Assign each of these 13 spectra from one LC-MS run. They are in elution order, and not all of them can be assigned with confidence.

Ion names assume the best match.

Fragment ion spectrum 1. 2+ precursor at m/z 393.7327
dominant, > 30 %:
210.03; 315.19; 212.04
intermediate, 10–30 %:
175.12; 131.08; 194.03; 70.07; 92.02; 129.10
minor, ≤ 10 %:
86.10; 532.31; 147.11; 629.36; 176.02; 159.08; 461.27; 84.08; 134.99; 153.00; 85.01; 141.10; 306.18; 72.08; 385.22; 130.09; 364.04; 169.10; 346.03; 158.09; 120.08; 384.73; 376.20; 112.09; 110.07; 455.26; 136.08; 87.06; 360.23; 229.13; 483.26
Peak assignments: none made
Call: not identified
Neutral mass: 785.451 Da

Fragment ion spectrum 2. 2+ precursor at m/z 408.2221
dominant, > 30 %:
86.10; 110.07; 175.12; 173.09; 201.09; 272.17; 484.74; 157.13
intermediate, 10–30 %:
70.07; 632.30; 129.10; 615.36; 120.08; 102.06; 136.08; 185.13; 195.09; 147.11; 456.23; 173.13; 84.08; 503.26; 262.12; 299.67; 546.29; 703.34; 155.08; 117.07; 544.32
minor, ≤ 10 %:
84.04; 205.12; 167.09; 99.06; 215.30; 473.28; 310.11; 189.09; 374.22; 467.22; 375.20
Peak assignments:
175.12 y1+
374.22 y4+
473.28 y5+
544.32 y6+
615.36 y7+
201.09 b2+
299.67 y7-NH3++
173.09 a2+
84.04 imm(E-H2O)
102.06 imm(E)
Call: AEAAVAAGR - fairly confident
Chemical formula: C33H58N12O12
Share of listed intensity explained: 25%
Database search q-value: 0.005
Protein match: Uncharacterized protein (Esi_0002_0075, D7FQ01)
Location: 223-231
Neutral mass: 814.430 Da

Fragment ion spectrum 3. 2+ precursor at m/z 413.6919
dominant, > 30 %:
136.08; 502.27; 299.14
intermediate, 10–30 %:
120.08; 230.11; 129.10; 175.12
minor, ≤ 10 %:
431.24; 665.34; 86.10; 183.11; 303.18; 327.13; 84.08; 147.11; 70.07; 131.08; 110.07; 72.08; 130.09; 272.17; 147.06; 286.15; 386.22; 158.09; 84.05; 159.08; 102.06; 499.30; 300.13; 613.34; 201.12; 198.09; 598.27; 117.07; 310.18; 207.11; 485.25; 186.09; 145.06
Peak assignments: none made
Call: no peptide assigned
Neutral mass: 825.369 Da

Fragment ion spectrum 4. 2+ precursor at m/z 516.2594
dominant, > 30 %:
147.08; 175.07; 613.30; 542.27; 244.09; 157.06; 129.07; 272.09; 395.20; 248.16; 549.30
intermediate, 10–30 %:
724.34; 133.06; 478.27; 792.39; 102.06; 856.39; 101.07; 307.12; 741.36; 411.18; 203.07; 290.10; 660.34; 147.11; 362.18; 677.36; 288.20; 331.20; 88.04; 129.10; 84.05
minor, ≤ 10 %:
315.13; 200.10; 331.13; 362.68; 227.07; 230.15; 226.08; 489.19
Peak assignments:
147.11 y1+
248.16 y2+
542.27 b6+
129.10 y1-H2O+
230.15 y2-H2O+
101.07 a1+
84.05 imm(Q-NH3)
88.04 imm(D)
Call: QLADGGGAGGTK - tentative; else DAGAAAAAAASGK - doubtful
Neutral mass: 1030.504 Da
Looks chimeric with: SSDQAFM[+15.9949]TK (2+, m/z 515.73): b2+ 175.07, b3+ 290.10, y3+ 395.20, b5+ 489.19, y5+ 613.30, y6+ 741.36, y7+ 856.39

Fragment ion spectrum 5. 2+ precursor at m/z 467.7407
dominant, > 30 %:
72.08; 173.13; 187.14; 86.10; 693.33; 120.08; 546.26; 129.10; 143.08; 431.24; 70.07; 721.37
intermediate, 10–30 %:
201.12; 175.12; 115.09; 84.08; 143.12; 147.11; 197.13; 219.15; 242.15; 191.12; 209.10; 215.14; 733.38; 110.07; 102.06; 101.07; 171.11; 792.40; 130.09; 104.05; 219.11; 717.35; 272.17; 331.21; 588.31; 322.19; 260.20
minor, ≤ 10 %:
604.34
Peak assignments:
175.12 y1+
431.24 y4+
546.26 y5+
693.33 y6+
792.40 y7+
143.08 b2+
242.15 b3+
115.09 a2+
72.08 imm(V)
101.07 imm(Q)
120.08 imm(F)
Call: AAVFDGQAR - fairly confident
Chemical formula: C40H63N13O13
Share of listed intensity explained: 38%
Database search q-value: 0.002
Protein match: Uncharacterized protein (Esi_0058_0012, D7G4Q7)
Location: 978-986
Neutral mass: 933.467 Da

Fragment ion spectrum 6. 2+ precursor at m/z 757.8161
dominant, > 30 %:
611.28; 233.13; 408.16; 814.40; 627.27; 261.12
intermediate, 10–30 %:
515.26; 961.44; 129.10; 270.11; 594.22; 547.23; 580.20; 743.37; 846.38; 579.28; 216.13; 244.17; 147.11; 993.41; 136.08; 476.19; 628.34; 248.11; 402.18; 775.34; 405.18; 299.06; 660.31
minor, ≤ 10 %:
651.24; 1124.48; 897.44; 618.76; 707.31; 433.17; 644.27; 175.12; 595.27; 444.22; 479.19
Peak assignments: none made
Call: no reliable match
Neutral mass: 1513.618 Da

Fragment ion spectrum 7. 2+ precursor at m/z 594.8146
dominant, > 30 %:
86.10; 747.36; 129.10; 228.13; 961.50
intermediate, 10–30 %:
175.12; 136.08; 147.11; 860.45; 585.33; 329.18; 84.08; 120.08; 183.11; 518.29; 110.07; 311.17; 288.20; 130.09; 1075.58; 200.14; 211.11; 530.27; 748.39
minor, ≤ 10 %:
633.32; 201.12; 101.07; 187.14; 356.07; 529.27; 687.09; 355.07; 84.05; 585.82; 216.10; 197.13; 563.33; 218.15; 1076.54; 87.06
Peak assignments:
175.12 y1+
288.20 y2+
518.29 y4+
633.32 y5+
747.36 y6+
860.45 y7+
961.50 y8+
228.13 b2+
329.18 b3+
529.27 y9-H2O++
211.11 b2-NH3+
311.17 b3-H2O+
200.14 a2+
216.10 NT internal
84.05 imm(E-H2O)
86.10 imm(L/I)
87.06 imm(N)
Call: INTLNDTELR - confident
Chemical formula: C49H85N15O19
Share of listed intensity explained: 56%
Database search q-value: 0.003
Protein match: K Homology domain-containing protein (Esi_0138_0049, D7FJW6)
Location: 517-526
Neutral mass: 1187.615 Da

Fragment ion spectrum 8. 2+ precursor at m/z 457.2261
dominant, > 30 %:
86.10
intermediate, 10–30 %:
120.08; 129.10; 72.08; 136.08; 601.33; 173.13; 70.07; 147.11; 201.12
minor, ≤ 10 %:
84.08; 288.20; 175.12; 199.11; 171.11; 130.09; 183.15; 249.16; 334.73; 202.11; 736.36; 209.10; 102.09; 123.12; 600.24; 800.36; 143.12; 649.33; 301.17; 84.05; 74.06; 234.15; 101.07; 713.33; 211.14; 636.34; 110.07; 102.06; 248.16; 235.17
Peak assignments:
175.12 y1+
600.24 y4+
713.33 y5+
800.36 y6+
201.12 b2+
649.33 y5-CH4SO+
736.36 y6-CH4SO+
173.13 a2+
86.10 imm(L/I)
136.08 imm(Y)
Call: ISLDM[+15.9949]YR - leaning
Neutral mass: 912.438 Da

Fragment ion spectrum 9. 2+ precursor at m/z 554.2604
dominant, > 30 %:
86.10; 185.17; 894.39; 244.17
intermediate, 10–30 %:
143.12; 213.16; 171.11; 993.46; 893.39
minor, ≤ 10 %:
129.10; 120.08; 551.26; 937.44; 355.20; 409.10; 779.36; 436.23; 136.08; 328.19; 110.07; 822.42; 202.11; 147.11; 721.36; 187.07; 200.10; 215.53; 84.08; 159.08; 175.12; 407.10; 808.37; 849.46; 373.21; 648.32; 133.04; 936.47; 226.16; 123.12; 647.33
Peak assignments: none made
Call: unknown
Neutral mass: 1106.506 Da

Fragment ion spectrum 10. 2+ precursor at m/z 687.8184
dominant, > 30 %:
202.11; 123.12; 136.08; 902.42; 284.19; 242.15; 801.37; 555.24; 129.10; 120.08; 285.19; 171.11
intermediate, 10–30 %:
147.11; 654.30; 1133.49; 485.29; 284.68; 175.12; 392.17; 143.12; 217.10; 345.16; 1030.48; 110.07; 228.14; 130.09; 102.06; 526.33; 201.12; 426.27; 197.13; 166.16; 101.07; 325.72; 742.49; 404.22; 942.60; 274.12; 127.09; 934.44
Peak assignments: none made
Call: unassigned
Neutral mass: 1373.622 Da

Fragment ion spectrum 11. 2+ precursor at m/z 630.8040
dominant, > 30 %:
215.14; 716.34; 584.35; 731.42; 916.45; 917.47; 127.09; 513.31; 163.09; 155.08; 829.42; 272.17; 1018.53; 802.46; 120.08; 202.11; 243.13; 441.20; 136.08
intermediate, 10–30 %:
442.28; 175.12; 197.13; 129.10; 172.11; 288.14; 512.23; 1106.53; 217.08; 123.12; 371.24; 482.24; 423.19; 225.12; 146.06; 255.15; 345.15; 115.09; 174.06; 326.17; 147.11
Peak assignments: none made
Call: no peptide assigned
Neutral mass: 1259.593 Da

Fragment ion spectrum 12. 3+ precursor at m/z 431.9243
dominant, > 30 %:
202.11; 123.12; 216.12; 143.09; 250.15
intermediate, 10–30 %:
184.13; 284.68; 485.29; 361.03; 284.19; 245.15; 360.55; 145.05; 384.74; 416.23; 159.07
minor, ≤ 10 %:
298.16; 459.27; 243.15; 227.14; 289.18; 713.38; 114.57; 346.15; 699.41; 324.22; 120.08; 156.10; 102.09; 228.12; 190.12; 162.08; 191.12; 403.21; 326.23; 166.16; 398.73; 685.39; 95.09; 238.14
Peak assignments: none made
Call: unassigned
Neutral mass: 1292.751 Da

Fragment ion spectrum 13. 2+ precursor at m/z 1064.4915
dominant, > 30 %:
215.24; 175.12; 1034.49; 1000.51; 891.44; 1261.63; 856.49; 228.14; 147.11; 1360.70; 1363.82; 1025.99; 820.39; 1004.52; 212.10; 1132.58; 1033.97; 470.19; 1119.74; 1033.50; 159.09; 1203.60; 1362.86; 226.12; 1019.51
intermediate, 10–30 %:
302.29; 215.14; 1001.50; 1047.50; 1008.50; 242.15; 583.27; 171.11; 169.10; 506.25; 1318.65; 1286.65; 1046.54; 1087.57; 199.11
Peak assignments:
175.12 y1+
820.39 y7+
891.44 y8+
1004.52 y9+
1132.58 y10+
1261.63 y11+
1360.70 y12+
Call: FNDEDFVEQLASQMDALR - fairly confident
Chemical formula: C91H138N24O33S
Share of listed intensity explained: 24%
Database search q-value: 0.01
Protein match: Mx2, Mx-like dynamin-related GTPase (Mx2, D8LCF6)
Location: 419-436
Neutral mass: 2126.968 Da

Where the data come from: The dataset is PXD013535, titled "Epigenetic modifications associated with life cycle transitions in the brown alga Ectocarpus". Source species: Ectocarpus siliculosus. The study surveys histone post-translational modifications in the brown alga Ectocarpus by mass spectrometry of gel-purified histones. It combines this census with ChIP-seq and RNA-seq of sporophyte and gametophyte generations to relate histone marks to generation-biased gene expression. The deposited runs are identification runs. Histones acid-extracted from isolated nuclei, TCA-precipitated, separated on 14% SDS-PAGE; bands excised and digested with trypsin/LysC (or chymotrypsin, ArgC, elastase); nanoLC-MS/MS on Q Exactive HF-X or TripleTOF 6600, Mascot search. Conditions of this sample: strain: Ec32; material: histones from isolated nuclei; extract: acid-extracted histones, SDS-PAGE gel band, protease digest. Proteolysis: trypsin. The peptide ions were fragmented by HCD; the mass spectrometer was Q Exactive HF-X.